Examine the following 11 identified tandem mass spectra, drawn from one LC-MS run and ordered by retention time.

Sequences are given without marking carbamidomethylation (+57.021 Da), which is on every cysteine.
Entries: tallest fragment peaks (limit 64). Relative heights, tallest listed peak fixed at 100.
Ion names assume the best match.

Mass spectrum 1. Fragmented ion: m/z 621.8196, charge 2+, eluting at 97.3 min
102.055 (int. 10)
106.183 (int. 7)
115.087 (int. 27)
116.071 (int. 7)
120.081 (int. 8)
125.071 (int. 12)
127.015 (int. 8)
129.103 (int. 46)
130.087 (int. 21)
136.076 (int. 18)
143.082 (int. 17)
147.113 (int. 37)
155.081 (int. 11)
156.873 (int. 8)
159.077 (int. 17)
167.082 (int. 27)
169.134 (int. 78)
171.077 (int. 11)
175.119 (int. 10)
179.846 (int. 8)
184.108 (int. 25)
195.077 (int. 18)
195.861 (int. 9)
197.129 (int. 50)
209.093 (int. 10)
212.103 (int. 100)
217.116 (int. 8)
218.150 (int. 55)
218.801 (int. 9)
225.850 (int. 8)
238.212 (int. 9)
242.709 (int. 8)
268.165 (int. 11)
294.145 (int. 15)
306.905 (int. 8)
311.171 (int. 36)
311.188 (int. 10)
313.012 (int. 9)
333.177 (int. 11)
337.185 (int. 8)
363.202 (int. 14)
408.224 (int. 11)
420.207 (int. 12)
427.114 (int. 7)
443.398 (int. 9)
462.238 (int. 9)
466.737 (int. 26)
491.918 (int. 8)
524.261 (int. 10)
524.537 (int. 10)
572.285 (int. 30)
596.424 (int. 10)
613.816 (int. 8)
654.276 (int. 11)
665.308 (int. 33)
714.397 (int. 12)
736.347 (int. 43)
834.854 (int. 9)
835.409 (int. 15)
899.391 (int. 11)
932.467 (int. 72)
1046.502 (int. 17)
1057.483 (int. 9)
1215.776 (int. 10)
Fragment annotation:
- y1 +K, 147.11
- y2 +A, 218.15
- y3 +D, 333.18
- y4 +S, 420.21
- y7 +SGT, 665.31
- y8 +A, 736.35
- y9 +V, 835.41
- y10 +P, 932.47
- y10^2, 466.74
- y11 +N, 1046.50
- y12^2 +P, 572.29
- b2 +VP, 197.13
- b3 +N, 311.17
- b4 +P, 408.22
- y1-H2O, 129.10
- y1-NH3, 130.09
- b3-NH3, 294.15
- a2, 169.13
- int AS, 159.08
- int PN-CO, 184.11
- int PN, 212.10
- int PVA, 268.17
Ranking:
1) VPNPVASGTSDAK | confident, 99%

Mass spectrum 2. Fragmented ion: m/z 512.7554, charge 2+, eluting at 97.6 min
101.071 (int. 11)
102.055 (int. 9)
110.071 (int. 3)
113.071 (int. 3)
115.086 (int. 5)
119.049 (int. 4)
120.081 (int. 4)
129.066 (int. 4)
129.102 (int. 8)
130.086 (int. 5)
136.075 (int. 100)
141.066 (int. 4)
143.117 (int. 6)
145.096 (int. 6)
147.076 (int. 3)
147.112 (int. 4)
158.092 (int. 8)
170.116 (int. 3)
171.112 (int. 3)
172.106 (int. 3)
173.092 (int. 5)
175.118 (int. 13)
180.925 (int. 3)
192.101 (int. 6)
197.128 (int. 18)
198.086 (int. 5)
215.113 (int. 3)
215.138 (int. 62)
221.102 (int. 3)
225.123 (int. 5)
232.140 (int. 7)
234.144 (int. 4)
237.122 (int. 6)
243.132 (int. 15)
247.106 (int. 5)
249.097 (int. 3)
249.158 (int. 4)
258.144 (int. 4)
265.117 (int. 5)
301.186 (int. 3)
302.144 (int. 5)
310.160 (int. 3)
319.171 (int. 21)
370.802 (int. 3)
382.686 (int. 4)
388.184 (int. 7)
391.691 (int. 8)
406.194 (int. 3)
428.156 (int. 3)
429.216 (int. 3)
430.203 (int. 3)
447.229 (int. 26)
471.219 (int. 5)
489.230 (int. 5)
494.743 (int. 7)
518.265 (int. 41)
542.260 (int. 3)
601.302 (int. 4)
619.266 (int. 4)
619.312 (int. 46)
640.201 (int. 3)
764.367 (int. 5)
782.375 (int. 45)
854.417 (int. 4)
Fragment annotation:
- y1 +R, 175.12
- y2 +G, 232.14
- y3 +S, 319.17
- y4 +Q, 447.23
- y5 +A, 518.27
- y6 +T, 619.31
- y6^2, 310.16
- y7 +Y, 782.38
- y7^2, 391.69
- b2 +EL, 243.13
- b3 +Y, 406.19
- y1-NH3, 158.09
- y2-NH3, 215.11
- y3-NH3, 302.14
- y4-H2O, 429.22
- y4-NH3, 430.20
- y6-H2O, 601.30
- y7-H2O, 764.37
- y7-H2O^2, 382.69
- b2-H2O, 225.12
- b3-H2O, 388.18
- b4-H2O, 489.23
- a1, 102.06
- a2, 215.14
- int TA-CO, 145.10
- int TA, 173.09
- int YT-CO, 237.12
- int YT-H2O, 247.11
- int YT, 265.12
- imm Q, 101.07
- imm Y, 136.08
Ranking:
1) ELYTAQSGR | confident, 99%

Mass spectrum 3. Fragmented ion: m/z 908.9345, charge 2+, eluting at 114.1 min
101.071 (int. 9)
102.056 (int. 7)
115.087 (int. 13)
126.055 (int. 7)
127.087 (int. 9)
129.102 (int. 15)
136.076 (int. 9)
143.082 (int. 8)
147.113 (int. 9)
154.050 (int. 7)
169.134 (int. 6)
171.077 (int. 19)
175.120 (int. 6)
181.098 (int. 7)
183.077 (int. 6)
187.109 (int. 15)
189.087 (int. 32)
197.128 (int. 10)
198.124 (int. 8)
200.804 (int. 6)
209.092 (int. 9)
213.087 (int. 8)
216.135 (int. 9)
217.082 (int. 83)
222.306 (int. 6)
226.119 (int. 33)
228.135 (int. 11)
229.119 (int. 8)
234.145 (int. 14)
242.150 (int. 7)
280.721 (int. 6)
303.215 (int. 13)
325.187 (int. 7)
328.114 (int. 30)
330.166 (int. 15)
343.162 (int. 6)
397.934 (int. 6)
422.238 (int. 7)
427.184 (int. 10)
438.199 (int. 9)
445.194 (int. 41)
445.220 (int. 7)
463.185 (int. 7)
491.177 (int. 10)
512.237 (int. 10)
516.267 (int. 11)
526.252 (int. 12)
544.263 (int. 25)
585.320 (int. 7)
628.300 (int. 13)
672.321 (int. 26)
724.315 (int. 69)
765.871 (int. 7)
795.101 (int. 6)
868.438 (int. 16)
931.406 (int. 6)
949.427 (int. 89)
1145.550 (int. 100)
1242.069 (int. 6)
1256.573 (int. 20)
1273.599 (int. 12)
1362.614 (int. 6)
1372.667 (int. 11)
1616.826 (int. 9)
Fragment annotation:
- y1 +K, 147.11
- y2 +S, 234.15
- y4 +DY, 512.24
- y6 +PD, 724.32
- y8 +PQ, 949.43
- y10 +PV, 1145.55
- y11 +Q, 1273.60
- y12 +V, 1372.67
- b2 +SE, 217.08
- b3 +L, 330.17
- b4 +D, 445.19
- b5 +V, 544.26
- b6 +Q, 672.32
- b8 +PV, 868.44
- y1-H2O, 129.10
- y2-H2O, 216.14
- y11-NH3, 1256.57
- y11-H2O^2, 628.30
- b4-H2O, 427.18
- b5-H2O, 526.25
- a2, 189.09
- a5, 516.27
- int PV-CO, 169.13
- int PV, 197.13
- int QP-CO, 198.12
- int PD, 213.09
- int QP, 226.12
- int VQ, 228.14
- int LD, 229.12
- int VQP, 325.19
- int PDD, 328.11
- int DVQ, 343.16
- int QPVP, 422.24
- int PQPD, 438.20
- int PDDY, 491.18
- imm Q, 101.07
- imm E, 102.06
- imm Y, 136.08
Ranking:
1) SELDVQPVPQPDDYSK | confident, 99%

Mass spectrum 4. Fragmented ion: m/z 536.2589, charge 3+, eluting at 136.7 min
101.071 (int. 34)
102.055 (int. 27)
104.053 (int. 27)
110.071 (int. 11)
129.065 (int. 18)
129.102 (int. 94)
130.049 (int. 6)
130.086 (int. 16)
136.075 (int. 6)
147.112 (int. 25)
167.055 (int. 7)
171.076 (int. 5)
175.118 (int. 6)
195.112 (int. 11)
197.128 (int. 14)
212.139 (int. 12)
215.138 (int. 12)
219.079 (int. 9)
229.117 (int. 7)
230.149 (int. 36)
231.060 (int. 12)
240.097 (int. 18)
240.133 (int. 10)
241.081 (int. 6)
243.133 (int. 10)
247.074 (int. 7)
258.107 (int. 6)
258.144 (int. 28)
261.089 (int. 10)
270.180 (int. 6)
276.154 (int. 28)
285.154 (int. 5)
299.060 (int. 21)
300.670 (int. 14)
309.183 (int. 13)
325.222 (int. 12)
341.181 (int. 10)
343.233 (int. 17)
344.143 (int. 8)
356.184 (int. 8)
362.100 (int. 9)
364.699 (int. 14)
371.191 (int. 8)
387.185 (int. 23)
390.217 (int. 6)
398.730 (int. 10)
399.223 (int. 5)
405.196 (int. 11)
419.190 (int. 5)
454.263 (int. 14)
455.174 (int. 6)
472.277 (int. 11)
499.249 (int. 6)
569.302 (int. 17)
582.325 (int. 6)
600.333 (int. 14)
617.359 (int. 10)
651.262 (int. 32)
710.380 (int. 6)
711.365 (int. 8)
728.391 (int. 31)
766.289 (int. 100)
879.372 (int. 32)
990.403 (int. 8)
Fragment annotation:
- y1 +K, 147.11
- y2 +E, 276.15
- y3 +E, 405.20
- y5 +DM, 651.26
- y6 +D, 766.29
- y7 +L, 879.37
- b2 +TK, 230.15
- b3 +I, 343.23
- b4 +E, 472.28
- b5 +Q, 600.33
- b5^2, 300.67
- b6 +Q, 728.39
- b6^2, 364.70
- y1-H2O, 129.10
- y1-NH3, 130.09
- y2-H2O, 258.14
- y3-H2O, 387.19
- y8-NH3, 990.40
- b2-H2O, 212.14
- b3-H2O, 325.22
- b4-H2O, 454.26
- b5-H2O, 582.33
- b6-H2O, 710.38
- b6-NH3, 711.37
- b6-NH3^2, 356.18
- int IE-CO, 215.14
- int DM-CO, 219.08
- int LD, 229.12
- int DD, 231.06
- int EQ-H2O, 240.10
- int IE, 243.13
- int DM, 247.07
- int EQ, 258.11
- int ME, 261.09
- int LDD, 344.14
- int DDM, 362.10
- int IEQ, 371.19
- int IEQQ, 499.25
- imm Q, 101.07
- imm E, 102.06
- imm M, 104.05
Ranking:
1) TKIEQQLDDMEEK | confident, 99%

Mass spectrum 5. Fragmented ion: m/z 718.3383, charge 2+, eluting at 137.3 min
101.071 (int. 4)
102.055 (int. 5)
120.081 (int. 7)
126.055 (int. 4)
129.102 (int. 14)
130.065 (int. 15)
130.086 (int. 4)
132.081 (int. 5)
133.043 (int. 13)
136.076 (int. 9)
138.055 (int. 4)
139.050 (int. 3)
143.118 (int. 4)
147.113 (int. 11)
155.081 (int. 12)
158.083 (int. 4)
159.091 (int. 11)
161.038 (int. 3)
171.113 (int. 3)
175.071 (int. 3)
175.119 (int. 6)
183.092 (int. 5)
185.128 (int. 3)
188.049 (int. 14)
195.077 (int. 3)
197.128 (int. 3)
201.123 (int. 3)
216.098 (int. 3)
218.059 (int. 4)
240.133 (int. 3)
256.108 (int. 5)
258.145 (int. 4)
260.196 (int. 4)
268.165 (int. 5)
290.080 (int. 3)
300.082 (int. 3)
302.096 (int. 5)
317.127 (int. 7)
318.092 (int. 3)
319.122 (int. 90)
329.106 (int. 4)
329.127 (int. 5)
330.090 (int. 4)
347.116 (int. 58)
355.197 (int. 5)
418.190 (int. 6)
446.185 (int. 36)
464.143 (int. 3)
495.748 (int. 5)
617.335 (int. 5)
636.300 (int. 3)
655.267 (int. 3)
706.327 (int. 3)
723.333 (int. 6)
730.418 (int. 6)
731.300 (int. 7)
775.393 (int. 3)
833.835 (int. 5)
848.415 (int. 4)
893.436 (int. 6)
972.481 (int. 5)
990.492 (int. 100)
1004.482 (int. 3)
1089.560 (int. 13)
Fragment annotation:
- y1 +K, 147.11
- y2 +L, 260.20
- y5 +SCE, 636.30
- y6 +S, 723.33
- y8 +GL, 893.44
- y9 +P, 990.49
- y9^2, 495.75
- y10 +V, 1089.56
- b2 +CW, 347.12
- b3 +V, 446.19
- y1-H2O, 129.10
- y1-NH3, 130.09
- y9-H2O, 972.48
- b2-H2O, 329.11
- a1, 133.04
- a2, 319.12
- a3, 418.19
- int GL-CO, 143.12
- int PG, 155.08
- int GL, 171.11
- int SS, 175.07
- int VP, 197.13
- int LS, 201.12
- int GLS-H2O, 240.13
- int GLS, 258.15
- int PGL, 268.17
- int CE, 290.08
- int PGLS, 355.20
- int SSCE, 464.14
- imm E, 102.06
- imm W, 159.09
Ranking:
1) CWVPGLSSCELK | confident, 99%

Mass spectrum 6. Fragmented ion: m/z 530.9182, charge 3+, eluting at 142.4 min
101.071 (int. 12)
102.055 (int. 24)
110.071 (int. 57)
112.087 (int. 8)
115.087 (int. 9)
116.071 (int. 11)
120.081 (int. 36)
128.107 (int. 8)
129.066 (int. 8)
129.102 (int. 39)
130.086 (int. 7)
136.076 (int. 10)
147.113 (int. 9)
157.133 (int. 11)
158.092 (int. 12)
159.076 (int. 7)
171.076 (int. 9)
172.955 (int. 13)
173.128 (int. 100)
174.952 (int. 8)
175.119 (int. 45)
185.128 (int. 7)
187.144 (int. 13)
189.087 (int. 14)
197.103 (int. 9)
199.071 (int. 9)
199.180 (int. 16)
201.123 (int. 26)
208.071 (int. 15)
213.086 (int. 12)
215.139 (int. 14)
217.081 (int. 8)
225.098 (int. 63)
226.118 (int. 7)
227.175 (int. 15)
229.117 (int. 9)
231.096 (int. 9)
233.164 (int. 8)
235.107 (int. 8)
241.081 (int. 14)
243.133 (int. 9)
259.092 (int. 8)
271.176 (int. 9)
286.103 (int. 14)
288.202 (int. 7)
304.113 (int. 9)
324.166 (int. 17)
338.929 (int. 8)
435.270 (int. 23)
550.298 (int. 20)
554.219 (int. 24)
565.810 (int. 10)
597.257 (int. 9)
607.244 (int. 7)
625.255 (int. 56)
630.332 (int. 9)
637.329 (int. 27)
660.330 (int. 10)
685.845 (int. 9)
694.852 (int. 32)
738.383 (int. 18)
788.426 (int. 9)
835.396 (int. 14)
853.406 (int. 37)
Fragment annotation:
- y1 +R, 175.12
- y2 +I, 288.20
- y3 +F, 435.27
- y4 +D, 550.30
- y5 +S, 637.33
- y6 +T, 738.38
- y7 +D, 853.41
- b2 +SH, 225.10
- b3 +V, 324.17
- b5 +DD, 554.22
- b6 +A, 625.26
- y1-NH3, 158.09
- y2-NH3, 271.18
- y7-H2O, 835.40
- b6-H2O, 607.24
- a2, 197.10
- a6, 597.26
- int AI-CO, 157.13
- int TS-H2O, 171.08
- int AI, 185.13
- int TS, 189.09
- int DT-H2O, 199.07
- int ID-CO, 201.12
- int DT, 217.08
- int ID, 229.12
- int DTS-H2O, 286.10
- int DTS, 304.11
- imm H, 110.07
- imm R-NH3, 112.09
- imm F, 120.08
Ranking:
1) SHVDDAIDTSDFIR | confident, 99%

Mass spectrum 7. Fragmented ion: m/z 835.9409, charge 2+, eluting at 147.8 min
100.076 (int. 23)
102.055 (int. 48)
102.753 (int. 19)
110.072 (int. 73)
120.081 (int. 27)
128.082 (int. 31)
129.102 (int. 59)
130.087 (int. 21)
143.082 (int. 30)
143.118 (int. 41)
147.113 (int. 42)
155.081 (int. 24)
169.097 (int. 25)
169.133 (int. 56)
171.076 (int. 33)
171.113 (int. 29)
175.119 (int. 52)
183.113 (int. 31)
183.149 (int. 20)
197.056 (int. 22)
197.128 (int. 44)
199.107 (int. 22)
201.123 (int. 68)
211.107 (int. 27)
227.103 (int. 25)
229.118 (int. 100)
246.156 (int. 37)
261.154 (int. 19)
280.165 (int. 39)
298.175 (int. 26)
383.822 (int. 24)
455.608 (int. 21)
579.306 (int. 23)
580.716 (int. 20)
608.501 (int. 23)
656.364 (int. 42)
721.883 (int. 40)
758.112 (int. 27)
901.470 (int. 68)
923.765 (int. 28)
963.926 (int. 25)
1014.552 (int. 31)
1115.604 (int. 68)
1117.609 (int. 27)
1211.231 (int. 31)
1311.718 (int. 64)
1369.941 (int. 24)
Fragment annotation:
- y1 +R, 175.12
- y2 +A, 246.16
- y9, 901.47
- y10 +I, 1014.55
- y11 +T, 1115.60
- y13 +PV, 1311.72
- y13^2, 656.36
- y14^2 +M, 721.88
- b2 +VE, 229.12
- b2-H2O, 211.11
- a2, 201.12
- int PVT-H2O, 280.17
- int PVT, 298.18
- imm E, 102.06
Ranking:
1) VEMPVTIDAVAGLEAR | probable, 90%

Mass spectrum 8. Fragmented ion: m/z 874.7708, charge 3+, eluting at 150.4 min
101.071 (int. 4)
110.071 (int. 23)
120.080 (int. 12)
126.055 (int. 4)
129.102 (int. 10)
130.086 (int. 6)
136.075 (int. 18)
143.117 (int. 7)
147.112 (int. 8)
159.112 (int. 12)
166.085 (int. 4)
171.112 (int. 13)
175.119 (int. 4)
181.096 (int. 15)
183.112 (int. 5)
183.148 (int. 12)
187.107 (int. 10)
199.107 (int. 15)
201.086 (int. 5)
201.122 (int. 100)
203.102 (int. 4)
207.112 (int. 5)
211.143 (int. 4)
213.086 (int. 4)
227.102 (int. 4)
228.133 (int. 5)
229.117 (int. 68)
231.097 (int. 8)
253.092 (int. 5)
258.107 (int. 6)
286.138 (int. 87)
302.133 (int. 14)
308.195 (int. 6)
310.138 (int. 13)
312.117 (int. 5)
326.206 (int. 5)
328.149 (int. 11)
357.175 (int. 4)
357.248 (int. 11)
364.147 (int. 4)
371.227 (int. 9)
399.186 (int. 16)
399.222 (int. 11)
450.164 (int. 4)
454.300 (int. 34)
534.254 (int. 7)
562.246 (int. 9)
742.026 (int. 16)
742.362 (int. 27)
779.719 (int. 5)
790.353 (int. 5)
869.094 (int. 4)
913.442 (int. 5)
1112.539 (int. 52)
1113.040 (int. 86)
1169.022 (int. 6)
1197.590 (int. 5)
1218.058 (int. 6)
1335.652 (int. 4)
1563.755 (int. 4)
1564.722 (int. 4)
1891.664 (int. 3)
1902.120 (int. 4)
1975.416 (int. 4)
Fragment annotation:
- y1 +K, 147.11
- y3 +PI, 357.25
- y4 +P, 454.30
- y12, 1335.65
- y14 +EV, 1563.76
- y16^2 +YV, 913.44
- y20^2, 1112.54
- y21^3 +L, 779.72
- y22^2 +G, 1197.59
- b2 +DL, 229.12
- b3 +G, 286.14
- b4 +L, 399.22
- y1-H2O, 129.10
- y1-NH3, 130.09
- a2, 201.12
- a4, 371.23
- prec-NH3^3, 869.09
- int LG-CO, 143.12
- int LG, 171.11
- int PT-H2O, 181.10
- int LP-CO, 183.15
- int PT, 199.11
- int EA, 201.09
- int TE-CO, 203.10
- int LP, 211.14
- int TE-H2O, 213.09
- int VQ, 228.13
- int TE, 231.10
- int HD, 253.09
- int QE, 258.11
- int TEA, 302.13
- int PPI, 308.20
- int PTE-H2O, 310.14
- int PTE, 328.15
- int EVQ, 357.18
- int EAY, 364.15
- int PTEA, 399.19
- int PTEAY, 562.25
- imm Q, 101.07
- imm H, 110.07
- imm Y, 136.08
- y20^2+i, 1113.04
Ranking:
1) DLGLPTEAYVEVQEVHDDGTPPIK | probable, 90%

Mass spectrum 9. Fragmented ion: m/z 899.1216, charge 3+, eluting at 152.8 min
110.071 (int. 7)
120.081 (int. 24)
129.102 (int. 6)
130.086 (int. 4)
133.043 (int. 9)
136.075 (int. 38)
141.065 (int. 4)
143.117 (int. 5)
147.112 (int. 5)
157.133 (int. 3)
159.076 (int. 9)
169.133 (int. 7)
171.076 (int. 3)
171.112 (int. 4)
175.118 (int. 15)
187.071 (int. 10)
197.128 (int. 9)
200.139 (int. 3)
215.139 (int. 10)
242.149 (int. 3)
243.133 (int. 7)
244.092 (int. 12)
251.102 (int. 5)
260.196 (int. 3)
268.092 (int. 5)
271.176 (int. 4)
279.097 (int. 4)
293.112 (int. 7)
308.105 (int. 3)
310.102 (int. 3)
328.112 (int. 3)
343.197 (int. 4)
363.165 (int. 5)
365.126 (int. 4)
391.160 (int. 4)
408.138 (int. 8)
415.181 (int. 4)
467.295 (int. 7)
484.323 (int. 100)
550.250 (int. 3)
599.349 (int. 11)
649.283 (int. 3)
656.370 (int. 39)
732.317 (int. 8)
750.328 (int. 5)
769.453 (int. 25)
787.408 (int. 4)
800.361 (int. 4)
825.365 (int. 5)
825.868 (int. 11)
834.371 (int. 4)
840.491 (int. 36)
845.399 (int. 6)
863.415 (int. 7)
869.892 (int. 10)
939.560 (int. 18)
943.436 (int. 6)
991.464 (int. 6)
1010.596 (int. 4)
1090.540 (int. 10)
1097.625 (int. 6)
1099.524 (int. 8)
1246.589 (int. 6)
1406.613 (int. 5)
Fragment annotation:
- y1 +R, 175.12
- y4 +PVL, 484.32
- y5 +D, 599.35
- y6 +G, 656.37
- y7 +I, 769.45
- y8 +A, 840.49
- y9 +V, 939.56
- y10 +A, 1010.60
- y11 +S, 1097.63
- b2 +LE, 243.13
- b4 +GD, 415.18
- b6 +YA, 649.28
- b7 +T, 750.33
- b8 +I, 863.42
- b9 +Q, 991.46
- b10 +V, 1090.54
- y2-NH3, 271.18
- y4-NH3, 467.30
- b7-H2O, 732.32
- b8-H2O, 845.40
- a2, 215.14
- int SA-H2O, 141.07
- int AV-CO, 143.12
- int SA, 159.08
- int PV-CO, 169.13
- int AV, 171.11
- int EG, 187.07
- int PV, 197.13
- int IQ, 242.15
- int DY-CO, 251.10
- int DY, 279.10
- int YE, 293.11
- int TIQ, 343.20
- int YED, 408.14
- imm Y, 136.08
Ranking:
1) LEGDYATIQVYEDTSAVAIGDPVLR | confident, 99%

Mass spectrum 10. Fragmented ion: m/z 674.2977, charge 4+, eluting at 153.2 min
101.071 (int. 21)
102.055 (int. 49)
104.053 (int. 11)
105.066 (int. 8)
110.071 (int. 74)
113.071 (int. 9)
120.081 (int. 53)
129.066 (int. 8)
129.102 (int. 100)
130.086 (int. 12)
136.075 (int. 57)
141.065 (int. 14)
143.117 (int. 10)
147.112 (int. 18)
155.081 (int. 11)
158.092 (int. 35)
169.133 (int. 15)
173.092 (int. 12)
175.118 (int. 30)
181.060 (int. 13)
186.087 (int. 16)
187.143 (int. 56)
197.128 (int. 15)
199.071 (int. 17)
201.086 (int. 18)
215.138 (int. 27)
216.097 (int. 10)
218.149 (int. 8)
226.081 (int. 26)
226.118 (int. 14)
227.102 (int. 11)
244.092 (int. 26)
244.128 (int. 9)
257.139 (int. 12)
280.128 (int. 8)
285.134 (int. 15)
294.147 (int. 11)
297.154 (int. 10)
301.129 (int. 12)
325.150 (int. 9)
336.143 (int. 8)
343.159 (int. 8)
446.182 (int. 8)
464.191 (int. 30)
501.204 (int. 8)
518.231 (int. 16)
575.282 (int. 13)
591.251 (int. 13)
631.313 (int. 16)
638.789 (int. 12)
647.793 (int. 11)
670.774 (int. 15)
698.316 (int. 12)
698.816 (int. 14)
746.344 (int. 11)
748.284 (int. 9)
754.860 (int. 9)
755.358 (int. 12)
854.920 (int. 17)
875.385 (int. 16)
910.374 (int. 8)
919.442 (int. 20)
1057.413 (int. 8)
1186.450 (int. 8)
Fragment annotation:
- y1 +K, 147.11
- y2 +M(ox), 294.15
- y7, 910.37
- y10^2 +DGV, 591.25
- y11^2 +I, 647.79
- y12^2 +T, 698.32
- y13^2 +L, 754.86
- b3 +YYH, 464.19
- b8, 1057.41
- b9 +E, 1186.45
- y1-H2O, 129.10
- y1-NH3, 130.09
- y11-H2O^2, 638.79
- y13-NH3^2, 746.34
- b3-H2O, 446.18
- imm Q, 101.07
- imm E, 102.06
- imm M, 104.05
- imm H, 110.07
- imm F, 120.08
- imm Y, 136.08
- y12^2+i, 698.82
- y13^2+i, 755.36
Ranking:
1) YYHFCSQAELTIDGVDDKEEM(ox)K | probable, 90%

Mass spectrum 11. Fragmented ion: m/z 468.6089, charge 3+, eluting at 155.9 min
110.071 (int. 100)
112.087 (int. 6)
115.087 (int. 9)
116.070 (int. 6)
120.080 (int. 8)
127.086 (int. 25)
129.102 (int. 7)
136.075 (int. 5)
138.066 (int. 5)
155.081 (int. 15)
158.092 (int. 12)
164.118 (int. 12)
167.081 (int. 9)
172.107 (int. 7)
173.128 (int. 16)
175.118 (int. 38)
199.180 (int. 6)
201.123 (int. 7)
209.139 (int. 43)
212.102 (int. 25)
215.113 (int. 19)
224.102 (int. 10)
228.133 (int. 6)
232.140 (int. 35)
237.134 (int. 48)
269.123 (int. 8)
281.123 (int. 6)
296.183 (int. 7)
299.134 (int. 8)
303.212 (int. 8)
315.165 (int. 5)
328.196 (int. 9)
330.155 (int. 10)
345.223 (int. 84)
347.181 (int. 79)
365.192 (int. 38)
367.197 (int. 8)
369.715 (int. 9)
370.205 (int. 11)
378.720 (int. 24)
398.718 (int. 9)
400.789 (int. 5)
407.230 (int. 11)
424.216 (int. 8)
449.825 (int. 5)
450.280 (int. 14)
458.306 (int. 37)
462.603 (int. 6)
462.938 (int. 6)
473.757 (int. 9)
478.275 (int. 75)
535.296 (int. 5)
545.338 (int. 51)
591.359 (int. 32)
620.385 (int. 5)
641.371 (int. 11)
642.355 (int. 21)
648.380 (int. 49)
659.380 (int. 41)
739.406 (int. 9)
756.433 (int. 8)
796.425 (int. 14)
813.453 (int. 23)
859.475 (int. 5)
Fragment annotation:
- y1 +R, 175.12
- y2 +G, 232.14
- y3 +I, 345.22
- y4 +I, 458.31
- y5 +S, 545.34
- y6 +N, 659.38
- y7 +P, 756.43
- y7^2, 378.72
- y8 +G, 813.45
- y8^2, 407.23
- b2 +HV, 237.13
- b3 +Q, 365.19
- b4 +L, 478.28
- b5 +L, 591.36
- b5^2, 296.18
- b6 +G, 648.38
- b8 +PN, 859.48
- b9^2 +S, 473.76
- y1-NH3, 158.09
- y2-NH3, 215.11
- y3-NH3, 328.20
- y6-H2O, 641.37
- y6-NH3, 642.36
- y7-NH3, 739.41
- y7-H2O^2, 369.72
- y7-NH3^2, 370.21
- y8-NH3, 796.43
- y8-NH3^2, 398.72
- b3-H2O, 347.18
- a2, 209.14
- a4, 450.28
- a6, 620.39
- prec-H2O^3, 462.60
- int GP-CO, 127.09
- int GP, 155.08
- int SI-CO, 173.13
- int SI, 201.12
- int PN, 212.10
- int VQ, 228.13
- int GPN, 269.12
- int PNS-H2O, 281.12
- int PNS, 299.13
- int NSI, 315.17
- imm H, 110.07
- imm R-NH3, 112.09
- prec-H2O^3+i, 462.94
Ranking:
1) HVQLLGPNSIIGR | confident, 99%

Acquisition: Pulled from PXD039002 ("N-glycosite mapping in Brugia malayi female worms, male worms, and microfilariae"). The sample material stems from Brugia malayi. The study maps N-linked glycosylation sites across the proteome of the filarial parasite Brugia malayi at three host stages: adult female worms, adult male worms and microfilariae. Tryptic peptides were deglycosylated with PNGase F in 18O water, either without enrichment (total) or after Fbs1-GYR enrichment of N-glycopeptides. Each stage sample was a pooled lysate analysed in technical triplicate. Sample details: material: whole worms; time: adult male; treatment: PNGase F deglycosylation in 18O water; extract: total tryptic peptides (no enrichment). The enzyme used for digestion was trypsin. The mass spectrometer was Q Exactive.